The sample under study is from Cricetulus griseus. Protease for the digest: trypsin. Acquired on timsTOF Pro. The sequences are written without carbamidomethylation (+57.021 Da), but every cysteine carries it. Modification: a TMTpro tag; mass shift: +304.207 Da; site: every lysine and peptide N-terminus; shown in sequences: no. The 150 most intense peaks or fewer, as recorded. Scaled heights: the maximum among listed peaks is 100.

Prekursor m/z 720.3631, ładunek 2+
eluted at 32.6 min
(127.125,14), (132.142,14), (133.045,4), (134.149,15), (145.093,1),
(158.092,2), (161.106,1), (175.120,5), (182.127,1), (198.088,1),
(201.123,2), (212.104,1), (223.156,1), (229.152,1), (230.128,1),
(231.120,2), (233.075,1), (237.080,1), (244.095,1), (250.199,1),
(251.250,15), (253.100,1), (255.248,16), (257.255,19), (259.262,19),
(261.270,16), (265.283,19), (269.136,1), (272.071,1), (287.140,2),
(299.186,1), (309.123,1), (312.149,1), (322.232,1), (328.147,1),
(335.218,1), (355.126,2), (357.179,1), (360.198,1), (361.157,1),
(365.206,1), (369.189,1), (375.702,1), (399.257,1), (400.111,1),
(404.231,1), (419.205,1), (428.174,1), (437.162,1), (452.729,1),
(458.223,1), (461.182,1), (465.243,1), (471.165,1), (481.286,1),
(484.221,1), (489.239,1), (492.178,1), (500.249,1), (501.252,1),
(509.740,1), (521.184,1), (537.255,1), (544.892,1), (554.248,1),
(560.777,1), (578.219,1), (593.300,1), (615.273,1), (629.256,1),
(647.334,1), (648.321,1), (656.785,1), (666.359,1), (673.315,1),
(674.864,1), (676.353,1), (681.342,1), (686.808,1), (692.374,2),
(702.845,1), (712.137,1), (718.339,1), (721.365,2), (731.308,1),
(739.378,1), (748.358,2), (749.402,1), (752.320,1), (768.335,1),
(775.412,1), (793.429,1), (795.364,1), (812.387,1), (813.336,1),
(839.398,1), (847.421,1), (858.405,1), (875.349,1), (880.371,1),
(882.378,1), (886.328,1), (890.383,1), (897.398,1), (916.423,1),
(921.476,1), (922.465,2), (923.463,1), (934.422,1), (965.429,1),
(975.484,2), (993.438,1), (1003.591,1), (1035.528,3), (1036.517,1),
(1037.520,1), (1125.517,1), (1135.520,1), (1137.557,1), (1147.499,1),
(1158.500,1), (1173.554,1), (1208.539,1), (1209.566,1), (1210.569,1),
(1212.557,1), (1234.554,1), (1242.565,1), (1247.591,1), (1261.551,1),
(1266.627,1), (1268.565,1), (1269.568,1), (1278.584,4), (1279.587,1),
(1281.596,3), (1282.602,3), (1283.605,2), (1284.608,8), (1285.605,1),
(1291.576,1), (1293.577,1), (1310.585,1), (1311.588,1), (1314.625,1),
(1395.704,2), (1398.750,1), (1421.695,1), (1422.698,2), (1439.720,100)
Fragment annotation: y1 +R (175.120); y3 +TQ (404.231); y6 +TEN (748.358); y7 +V (847.421); y8 +Q (975.484); b1 +C (465.243); b2 +Q (593.300); b3 +V (692.374); b4 +T (793.429); b5 +E (922.465); b6 +N (1036.517); b7 +T (1137.557); y1-NH3 (158.092); y4-H2O (500.249); b4-H2O (775.412); b8-H2O (1247.591); precursor (1439.720); imm. C(cam) (133.045); tag reporter (127.125); tag reporter (132.142); tag reporter (134.149); b5 isotope (923.463); b6 isotope (1037.520)
Likeliest peptide: CQVTENTQR
Certainty: probable
Calculated mass: 1438.7159 Da
Precursor error: -3.0 ppm
Backbone bonds with an ion: 8 of 8
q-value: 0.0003
Observed mass: 1438.712 Da
Stretches of unproven order: none